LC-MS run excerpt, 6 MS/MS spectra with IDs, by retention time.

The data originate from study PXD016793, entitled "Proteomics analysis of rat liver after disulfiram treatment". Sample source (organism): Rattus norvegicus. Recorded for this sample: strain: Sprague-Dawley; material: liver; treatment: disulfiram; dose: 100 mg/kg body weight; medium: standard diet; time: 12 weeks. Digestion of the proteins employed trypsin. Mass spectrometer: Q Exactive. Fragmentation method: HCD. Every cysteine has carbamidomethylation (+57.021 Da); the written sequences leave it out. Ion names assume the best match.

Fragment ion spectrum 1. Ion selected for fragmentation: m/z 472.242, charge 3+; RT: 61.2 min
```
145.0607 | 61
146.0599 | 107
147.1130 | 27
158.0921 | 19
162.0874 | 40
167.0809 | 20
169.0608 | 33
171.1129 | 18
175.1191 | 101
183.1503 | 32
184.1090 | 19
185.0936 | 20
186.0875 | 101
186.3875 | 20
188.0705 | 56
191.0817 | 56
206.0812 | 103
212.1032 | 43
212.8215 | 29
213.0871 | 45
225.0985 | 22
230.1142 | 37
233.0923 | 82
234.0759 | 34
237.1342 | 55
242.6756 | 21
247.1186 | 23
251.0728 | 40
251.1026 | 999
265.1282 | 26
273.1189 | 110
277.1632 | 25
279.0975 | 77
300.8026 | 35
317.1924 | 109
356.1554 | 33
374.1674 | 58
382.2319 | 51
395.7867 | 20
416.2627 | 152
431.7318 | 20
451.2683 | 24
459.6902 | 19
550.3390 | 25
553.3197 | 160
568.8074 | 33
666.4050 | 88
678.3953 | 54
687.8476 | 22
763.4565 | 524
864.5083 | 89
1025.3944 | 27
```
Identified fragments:
* 145.06 = internal-SG
* 158.09 = y1-NH3
* 171.11 = internal-VA
* 175.12 = y1
* 186.09 = internal-GQ
* 212.10 = internal-QT-H2O
* 230.11 = internal-QT
* 237.13 = internal-HV
* 251.10 = a2
* 273.12 = internal-SGQ
* 277.16 = y5++
* 279.10 = b2
* 317.19 = y3
* 374.17 = internal-SGQT
* 382.23 = y7++
* 416.26 = y4
* 553.32 = y5
* 568.81 = y11++
* 666.41 = y6
* 763.46 = y7
* 864.51 = y8
Peptide matches: {"DYSGQTPLHVAAR": 0.99}
Calculated mass: 1413.7001 Da; Backbone bonds with an ion: 8 of 12; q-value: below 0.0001; Species: Rattus norvegicus; Residues the ladder does not order: D1-Y2, S3-Q5

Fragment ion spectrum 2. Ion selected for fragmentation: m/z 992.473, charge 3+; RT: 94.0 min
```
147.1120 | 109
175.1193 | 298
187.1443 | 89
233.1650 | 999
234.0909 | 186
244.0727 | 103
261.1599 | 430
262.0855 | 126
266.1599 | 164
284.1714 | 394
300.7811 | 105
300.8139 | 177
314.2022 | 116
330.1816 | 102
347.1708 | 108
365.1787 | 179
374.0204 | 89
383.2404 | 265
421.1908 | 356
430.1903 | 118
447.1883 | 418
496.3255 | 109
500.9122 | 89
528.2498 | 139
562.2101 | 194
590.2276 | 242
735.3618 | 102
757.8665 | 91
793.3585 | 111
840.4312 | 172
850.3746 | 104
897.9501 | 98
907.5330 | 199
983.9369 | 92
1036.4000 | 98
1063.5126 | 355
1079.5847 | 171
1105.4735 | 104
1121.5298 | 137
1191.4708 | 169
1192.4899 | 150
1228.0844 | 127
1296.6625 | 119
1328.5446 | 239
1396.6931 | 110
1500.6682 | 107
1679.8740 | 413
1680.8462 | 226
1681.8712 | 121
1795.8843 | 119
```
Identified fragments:
* 147.11 = y1
* 233.17 = a2
* 234.09 = internal-CT-CO
* 261.16 = b2
* 262.09 = internal-CT
* 266.16 = y2-H2O
* 284.17 = y2
* 383.24 = y3
* 421.19 = b3
* 447.19 = internal-DPYA
* 496.33 = y4
* 840.43 = y16++
* 850.37 = b8
* 897.95 = y17++
* 907.53 = y9
* 1063.51 = y20++
* 1079.58 = y11
* 1679.87 = y16
Peptide matches: {"FLCTGGVDPYADPNTCKGDSGGPLIVHK": 0.90}
Calculated mass: 2974.3953 Da; Backbone bonds with an ion: 11 of 27; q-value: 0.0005; Residues the ladder does not order: F1-L2, T4-D8, P9-A11, P13-K17, G18-D19, S20-L24

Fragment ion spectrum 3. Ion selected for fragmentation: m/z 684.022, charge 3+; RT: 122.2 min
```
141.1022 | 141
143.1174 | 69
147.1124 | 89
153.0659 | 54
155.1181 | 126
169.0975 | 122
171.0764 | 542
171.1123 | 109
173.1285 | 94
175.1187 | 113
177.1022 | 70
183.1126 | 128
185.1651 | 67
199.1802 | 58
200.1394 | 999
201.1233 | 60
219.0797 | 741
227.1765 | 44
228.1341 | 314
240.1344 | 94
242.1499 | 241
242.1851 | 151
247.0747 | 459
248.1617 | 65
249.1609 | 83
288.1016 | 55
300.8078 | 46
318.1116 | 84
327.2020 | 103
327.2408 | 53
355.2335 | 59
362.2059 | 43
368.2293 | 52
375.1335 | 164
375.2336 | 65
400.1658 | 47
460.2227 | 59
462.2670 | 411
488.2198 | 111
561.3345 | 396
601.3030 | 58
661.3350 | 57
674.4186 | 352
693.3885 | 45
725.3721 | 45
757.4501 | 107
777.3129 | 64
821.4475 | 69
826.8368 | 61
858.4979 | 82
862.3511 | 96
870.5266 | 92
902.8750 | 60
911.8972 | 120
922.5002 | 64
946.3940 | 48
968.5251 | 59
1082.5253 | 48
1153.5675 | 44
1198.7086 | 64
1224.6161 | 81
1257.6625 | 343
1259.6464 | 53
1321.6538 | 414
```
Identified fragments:
* 141.10 = internal-PA-CO
* 143.12 = internal-GL-CO
* 169.10 = internal-PA
* 171.11 = internal-GL
* 173.13 = internal-SL-CO
* 175.12 = y1
* 183.11 = internal-SL-H2O
* 199.18 = internal-LL-CO
* 201.12 = internal-SL
* 219.08 = a2
* 227.18 = internal-LL
* 240.13 = internal-PAA
* 242.15 = internal-AGL
* 242.19 = internal-LK
* 247.07 = b2
* 318.11 = b3
* 355.23 = internal-AGLL
* 368.23 = internal-KPAA
* 375.13 = b4
* 375.23 = y3
* 400.17 = internal-PAAC
* 460.22 = a5
* 462.27 = y4
* 488.22 = b5
* 561.33 = y5
* 601.30 = b6
* 661.34 = y12++
* 674.42 = y6
* 725.37 = y13++
* 757.45 = y7-CH4SO
* 821.45 = y7
* 858.50 = y8-CH4SO
* 922.50 = y8
* 968.53 = b10
* 1082.53 = y9
* 1153.57 = y10
* 1224.62 = y11
* 1257.66 = y12-CH4SO
* 1321.65 = y12
Peptide matches: {"DMAGLLKPAACTM[Oxidation]LVSSLR": 0.99}
Calculated mass: 2049.0421 Da; Backbone bonds with an ion: 16 of 18; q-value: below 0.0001; Species: Rattus norvegicus; Residues the ladder does not order: D1-M2, S17-L18

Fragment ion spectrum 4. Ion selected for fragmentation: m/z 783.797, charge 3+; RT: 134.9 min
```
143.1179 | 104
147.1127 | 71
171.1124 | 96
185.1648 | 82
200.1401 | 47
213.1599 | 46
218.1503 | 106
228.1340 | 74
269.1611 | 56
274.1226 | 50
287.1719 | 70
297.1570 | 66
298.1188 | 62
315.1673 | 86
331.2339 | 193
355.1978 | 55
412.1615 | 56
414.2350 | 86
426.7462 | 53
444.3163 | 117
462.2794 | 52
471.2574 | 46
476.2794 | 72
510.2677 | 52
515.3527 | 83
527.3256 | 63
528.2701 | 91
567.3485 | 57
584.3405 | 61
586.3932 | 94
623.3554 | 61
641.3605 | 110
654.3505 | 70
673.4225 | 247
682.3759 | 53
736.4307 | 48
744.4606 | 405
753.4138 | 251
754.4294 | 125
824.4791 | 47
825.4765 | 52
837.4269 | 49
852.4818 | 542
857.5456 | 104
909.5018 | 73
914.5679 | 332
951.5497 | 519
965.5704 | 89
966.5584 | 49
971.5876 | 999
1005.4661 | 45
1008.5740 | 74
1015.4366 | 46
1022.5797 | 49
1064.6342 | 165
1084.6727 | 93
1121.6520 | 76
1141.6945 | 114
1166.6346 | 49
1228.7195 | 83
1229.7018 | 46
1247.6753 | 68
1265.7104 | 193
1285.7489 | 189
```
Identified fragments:
* 143.12 = internal-AV-CO
* 147.11 = y1
* 171.11 = internal-AV
* 185.16 = internal-VI-CO
* 200.14 = y2-H2O
* 213.16 = internal-VI
* 218.15 = y2
* 228.13 = internal-GIG
* 315.17 = internal-IGSG
* 331.23 = y3
* 355.20 = internal-PEK
* 426.75 = b8++
* 444.32 = y4
* 476.28 = b9++
* 515.35 = y5
* 567.35 = b5
* 586.39 = y6
* 673.42 = y7
* 682.38 = b6
* 744.46 = y8
* 753.41 = b7
* 852.48 = b8
* 857.55 = y9
* 909.50 = b20-NH3++
* 914.57 = y10
* 951.55 = b9
* 971.59 = y11
* 1064.63 = b10
* 1084.67 = y12
* 1121.65 = b11
* 1141.69 = y13
* 1228.72 = y14
* 1265.71 = b13
* 1285.75 = y15
Peptide matches: {"VPEKLDAVVIGSGIGGLASAAILAK": 0.99}
Calculated mass: 2348.3679 Da; Backbone bonds with an ion: 20 of 24; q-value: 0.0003; Species: Rattus norvegicus; Residues the ladder does not order: V1-L5

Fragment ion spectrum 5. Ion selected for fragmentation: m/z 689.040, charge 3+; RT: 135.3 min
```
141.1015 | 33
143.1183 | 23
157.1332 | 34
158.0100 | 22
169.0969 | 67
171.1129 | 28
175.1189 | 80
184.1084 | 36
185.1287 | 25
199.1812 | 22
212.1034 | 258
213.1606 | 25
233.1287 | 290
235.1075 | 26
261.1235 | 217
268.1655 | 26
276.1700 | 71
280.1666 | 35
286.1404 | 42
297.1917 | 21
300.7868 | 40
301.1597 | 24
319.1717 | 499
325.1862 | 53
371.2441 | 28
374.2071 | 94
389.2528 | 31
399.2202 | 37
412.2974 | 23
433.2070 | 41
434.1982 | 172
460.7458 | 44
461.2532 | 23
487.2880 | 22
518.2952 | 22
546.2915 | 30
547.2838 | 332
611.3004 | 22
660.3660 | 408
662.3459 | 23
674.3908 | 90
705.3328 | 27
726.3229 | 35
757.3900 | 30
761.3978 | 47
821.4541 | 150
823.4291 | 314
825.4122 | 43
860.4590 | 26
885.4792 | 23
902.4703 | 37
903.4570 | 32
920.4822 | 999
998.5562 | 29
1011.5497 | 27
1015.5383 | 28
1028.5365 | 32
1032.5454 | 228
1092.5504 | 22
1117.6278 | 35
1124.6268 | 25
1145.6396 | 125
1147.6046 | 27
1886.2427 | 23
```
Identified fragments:
* 143.12 = internal-LG-CO
* 171.11 = internal-LG
* 175.12 = y1
* 184.11 = internal-PN-CO
* 212.10 = internal-PN
* 233.13 = internal-PY-CO
* 261.12 = internal-PY
* 276.17 = b2
* 286.14 = internal-GLD
* 301.16 = y3-H2O
* 319.17 = y3
* 325.19 = internal-PNL
* 371.24 = b3-H2O
* 374.21 = internal-LPY
* 389.25 = b3
* 399.22 = internal-LGLD
* 433.21 = internal-GLDF
* 434.20 = y4
* 460.75 = y8++
* 487.29 = internal-LPYL
* 547.28 = y5
* 660.37 = y6
* 674.39 = b6
* 821.45 = b7
* 823.43 = y7
* 903.46 = y8-NH3
* 920.48 = y8
* 1015.54 = b9-NH3
* 1032.55 = b9
* 1145.64 = b10
* 1147.60 = y10
Peptide matches: {"FKLGLDFPNLPYLIDGSR": 0.99}
Calculated mass: 2064.1044 Da; Backbone bonds with an ion: 13 of 17; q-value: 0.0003; Residues the ladder does not order: F1-K2, G4-D6, G16-S17

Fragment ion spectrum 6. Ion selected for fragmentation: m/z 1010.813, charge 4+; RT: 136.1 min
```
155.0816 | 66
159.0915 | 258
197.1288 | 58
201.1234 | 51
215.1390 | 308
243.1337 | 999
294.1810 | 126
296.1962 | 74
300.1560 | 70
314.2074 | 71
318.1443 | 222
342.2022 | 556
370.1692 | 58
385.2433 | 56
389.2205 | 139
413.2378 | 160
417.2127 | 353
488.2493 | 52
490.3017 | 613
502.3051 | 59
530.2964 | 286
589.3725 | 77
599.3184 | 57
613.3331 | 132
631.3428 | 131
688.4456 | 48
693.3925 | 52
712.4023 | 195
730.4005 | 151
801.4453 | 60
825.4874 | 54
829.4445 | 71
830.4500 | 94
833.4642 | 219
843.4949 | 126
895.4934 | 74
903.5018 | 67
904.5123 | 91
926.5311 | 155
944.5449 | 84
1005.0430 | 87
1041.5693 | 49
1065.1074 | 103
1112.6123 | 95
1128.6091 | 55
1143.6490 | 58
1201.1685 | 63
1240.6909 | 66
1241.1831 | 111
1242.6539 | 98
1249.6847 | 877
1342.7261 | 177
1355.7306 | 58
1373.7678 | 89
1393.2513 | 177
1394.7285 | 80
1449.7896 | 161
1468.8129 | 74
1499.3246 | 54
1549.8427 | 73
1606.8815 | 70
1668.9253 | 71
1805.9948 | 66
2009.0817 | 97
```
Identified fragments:
* 155.08 = internal-PG
* 159.09 = imm(W)
* 197.13 = y3++
* 201.12 = internal-TV
* 215.14 = a2
* 243.13 = b2
* 294.18 = y2
* 296.20 = internal-VVP
* 300.16 = internal-EVA
* 314.21 = a3
* 318.14 = internal-PGY
* 342.20 = b3
* 370.17 = internal-PGTN
* 385.24 = a4
* 413.24 = b4
* 417.21 = internal-PGYV
* 490.30 = y4
* 530.30 = internal-PGYVI
* 589.37 = y5
* 631.34 = internal-PGYVIT
* 688.45 = y6
* 801.45 = a8
* 829.44 = b8
* 833.46 = y23+++
* 895.49 = y24+++
* 903.50 = y16++
* 904.51 = y8
* 1041.57 = y9
* 1065.11 = y19++
* 1128.61 = y10
* 1201.17 = y22++
* 1240.69 = y23-H2O++
* 1241.18 = y23-NH3++
* 1242.65 = y11
* 1249.68 = y23++
* 1342.73 = y24++
* 1355.73 = y12
* 1393.25 = y25++
* 1449.79 = y26++
* 1468.81 = y13
* 1499.32 = y27++
* 1549.84 = y28++
* 1668.93 = y15
* 1805.99 = y16
* 2009.08 = b19
Peptide matches: {"IEVAPGYVITVLTWPGTNPLLHSILLNSHTDVVPVFK": 0.99}
Calculated mass: 4039.2187 Da; Backbone bonds with an ion: 26 of 36; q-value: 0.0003; Residues the ladder does not order: I1-E2, P5-V8, G16-N18, S23-I24, T30-D31, F36-K37